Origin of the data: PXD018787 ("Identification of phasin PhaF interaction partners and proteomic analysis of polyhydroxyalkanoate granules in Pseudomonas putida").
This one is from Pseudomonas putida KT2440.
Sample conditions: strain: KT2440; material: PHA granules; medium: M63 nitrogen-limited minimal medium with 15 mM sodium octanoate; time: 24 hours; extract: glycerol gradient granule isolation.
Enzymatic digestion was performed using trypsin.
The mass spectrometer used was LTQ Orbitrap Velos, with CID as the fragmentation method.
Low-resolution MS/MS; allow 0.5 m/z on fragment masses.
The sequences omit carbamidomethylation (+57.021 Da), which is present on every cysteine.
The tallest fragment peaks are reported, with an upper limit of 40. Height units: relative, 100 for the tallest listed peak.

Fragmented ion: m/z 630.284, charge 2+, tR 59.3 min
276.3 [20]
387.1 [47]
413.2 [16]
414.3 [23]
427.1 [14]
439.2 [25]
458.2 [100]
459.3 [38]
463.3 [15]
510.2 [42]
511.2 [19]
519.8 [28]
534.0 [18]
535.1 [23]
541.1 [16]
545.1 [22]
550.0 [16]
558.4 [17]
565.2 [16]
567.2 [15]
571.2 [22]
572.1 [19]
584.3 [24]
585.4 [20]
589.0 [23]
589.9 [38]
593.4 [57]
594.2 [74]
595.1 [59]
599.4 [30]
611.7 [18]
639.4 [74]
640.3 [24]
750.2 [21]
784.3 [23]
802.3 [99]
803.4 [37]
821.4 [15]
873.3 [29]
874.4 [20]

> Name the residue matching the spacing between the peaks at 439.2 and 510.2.
Measured gap 71.0 versus residue mass 71.0: a match to alanine (A).

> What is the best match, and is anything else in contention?
(pyro)-QFGAAYEAYTR
Est. probability: 99%

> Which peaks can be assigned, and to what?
[(439.2, "y3+"), (510.2, "y4+"), (639.4, "y5+"), (802.3, "y6+"), (873.3, "y7+"), (387.1, "b4+"), (458.2, "b5+"), (750.2, "b7+"), (821.4, "b8+"), (784.3, "y6-H2O+"), (459.3, "b5+ isotope"), (511.2, "y4+ isotope"), (640.3, "y5+ isotope"), (803.4, "y6+ isotope"), (874.4, "y7+ isotope")]

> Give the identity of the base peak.
At m/z 458.2: b5+, corresponding to the first 5 residues (QFGAA), charge 1+.